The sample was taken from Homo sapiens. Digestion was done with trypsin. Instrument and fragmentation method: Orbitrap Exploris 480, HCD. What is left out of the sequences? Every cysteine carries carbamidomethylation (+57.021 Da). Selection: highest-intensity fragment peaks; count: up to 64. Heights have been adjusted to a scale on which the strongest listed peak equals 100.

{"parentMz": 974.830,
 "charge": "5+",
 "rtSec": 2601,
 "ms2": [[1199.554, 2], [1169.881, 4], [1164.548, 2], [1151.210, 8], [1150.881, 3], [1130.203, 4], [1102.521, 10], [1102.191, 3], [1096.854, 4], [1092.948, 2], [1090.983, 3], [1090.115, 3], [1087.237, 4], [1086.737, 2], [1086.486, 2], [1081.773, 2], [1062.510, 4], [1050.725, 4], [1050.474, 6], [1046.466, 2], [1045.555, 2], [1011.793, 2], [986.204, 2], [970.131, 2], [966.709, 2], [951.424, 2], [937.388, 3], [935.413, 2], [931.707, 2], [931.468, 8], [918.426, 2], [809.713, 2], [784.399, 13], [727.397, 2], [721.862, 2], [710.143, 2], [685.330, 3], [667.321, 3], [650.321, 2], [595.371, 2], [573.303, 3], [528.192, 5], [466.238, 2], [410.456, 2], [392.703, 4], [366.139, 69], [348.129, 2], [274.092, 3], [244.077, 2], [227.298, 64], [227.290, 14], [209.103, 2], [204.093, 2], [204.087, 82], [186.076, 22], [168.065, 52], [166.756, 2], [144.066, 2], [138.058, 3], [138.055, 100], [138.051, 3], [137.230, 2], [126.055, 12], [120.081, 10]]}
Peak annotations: no assignments
Possible identities: no reliable match
Neutral mass: 4869.114 Da